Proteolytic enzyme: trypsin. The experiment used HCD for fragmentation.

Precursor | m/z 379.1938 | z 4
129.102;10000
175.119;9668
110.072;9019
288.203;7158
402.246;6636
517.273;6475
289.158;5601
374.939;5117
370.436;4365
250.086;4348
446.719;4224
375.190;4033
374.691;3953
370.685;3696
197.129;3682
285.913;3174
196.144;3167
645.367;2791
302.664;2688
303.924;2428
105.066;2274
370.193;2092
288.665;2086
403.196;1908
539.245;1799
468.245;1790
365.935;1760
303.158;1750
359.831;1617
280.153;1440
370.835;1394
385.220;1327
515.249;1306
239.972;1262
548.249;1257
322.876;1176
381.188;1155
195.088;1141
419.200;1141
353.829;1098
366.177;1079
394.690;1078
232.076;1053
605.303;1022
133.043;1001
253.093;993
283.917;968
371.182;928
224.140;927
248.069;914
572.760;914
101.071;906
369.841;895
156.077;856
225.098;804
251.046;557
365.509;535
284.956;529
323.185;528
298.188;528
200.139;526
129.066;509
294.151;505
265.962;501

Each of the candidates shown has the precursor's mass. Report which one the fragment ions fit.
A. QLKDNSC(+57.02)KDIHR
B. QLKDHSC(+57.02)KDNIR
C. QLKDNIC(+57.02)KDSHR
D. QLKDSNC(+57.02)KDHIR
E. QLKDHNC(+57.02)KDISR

The answer is QLKDHSC(+57.02)KDNIR, option B.

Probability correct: 0.99
Fragment matches:
a(1) 101.071
immonium H 110.072
immonium C(cam) 133.043
y(1) 175.119
b(2)-H2O 224.140
HS internal 225.098
SC(+57.02) internal 248.069
DH internal 253.093
y(2) 288.203
b(5)-H2O²⁺ 302.664
b(5)-NH3²⁺ 303.158
y(5)²⁺ 323.185
precursor-H2O⁴⁺ 374.691
precursor-NH3⁴⁺ 374.939
precursor-NH3⁴⁺ iso1 375.190
KDH internal 381.188
y(3)-NH3 385.220
y(6)-NH3²⁺ 394.690
y(3) 402.246
y(7)²⁺ 446.719
b(4)-NH3 468.245
y(8)²⁺ 515.249
y(4) 517.273
b(9)-NH3²⁺ 548.249
y(9)²⁺ 572.760
b(5)-NH3 605.303
y(5) 645.367